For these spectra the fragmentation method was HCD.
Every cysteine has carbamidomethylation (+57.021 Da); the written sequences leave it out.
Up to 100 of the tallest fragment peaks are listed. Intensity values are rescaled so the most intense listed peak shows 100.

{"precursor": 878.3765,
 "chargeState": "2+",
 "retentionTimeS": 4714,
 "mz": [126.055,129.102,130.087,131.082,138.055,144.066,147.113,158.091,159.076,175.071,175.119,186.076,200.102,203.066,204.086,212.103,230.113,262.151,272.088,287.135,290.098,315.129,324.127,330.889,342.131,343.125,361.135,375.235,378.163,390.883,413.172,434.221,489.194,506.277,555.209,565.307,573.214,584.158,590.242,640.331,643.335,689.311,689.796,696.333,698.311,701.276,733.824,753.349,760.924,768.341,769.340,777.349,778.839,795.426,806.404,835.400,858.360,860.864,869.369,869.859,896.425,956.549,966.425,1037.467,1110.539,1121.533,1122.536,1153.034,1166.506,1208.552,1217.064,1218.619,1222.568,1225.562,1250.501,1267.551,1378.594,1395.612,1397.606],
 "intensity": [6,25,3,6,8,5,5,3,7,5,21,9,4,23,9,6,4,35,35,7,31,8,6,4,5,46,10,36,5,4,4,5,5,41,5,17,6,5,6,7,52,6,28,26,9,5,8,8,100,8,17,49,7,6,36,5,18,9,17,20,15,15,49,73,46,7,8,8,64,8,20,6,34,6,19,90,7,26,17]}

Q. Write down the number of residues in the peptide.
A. Residue count: 15.

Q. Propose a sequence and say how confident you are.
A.
- SDSAQTEACYHMLSR (very high)

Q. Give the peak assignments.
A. 175.119 is y1 +R, 262.151 is y2 +S, 375.235 is y3 +L, 506.277 is y4 +M, 643.335 is y5 +H, 806.404 is y6 +Y, 966.425 is y7 +C, 1037.467 is y8 +A, 1166.506 is y9 +E, 1267.551 is y10 +T, 1395.612 is y11 +Q, 698.311 is y11^2, 733.824 is y12^2 +A, 777.349 is y13^2 +S, 203.066 is b2 +SD, 290.098 is b3 +S, 361.135 is b4 +A, 489.194 is b5 +Q, 590.242 is b6 +T, 158.091 is y1-NH3, 1378.594 is y11-NH3, 689.311 is y11-H2O^2, 689.796 is y11-NH3^2, 768.341 is y13-H2O^2, 272.088 is b3-H2O, 343.125 is b4-H2O, 573.214 is b6-NH3, 701.276 is b7-H2O, 175.071 is a2, 869.369 is p-H2O^2, 869.859 is p-NH3^2, 131.082 is SA-CO internal, 159.076 is SA internal, 200.102 is AQ internal, 212.103 is QT-H2O internal, 230.113 is QT internal, 287.135 is SAQ internal

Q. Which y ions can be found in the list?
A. y1, y2, y3, y4, y5, y6, y7, y8, y9, y10, y11, y12 and y13.

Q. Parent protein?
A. Fermitin family homolog 3 (FERMT3, Q86UX7), residues 186 to 200.

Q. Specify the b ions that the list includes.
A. b2, b3, b4, b5 and b6.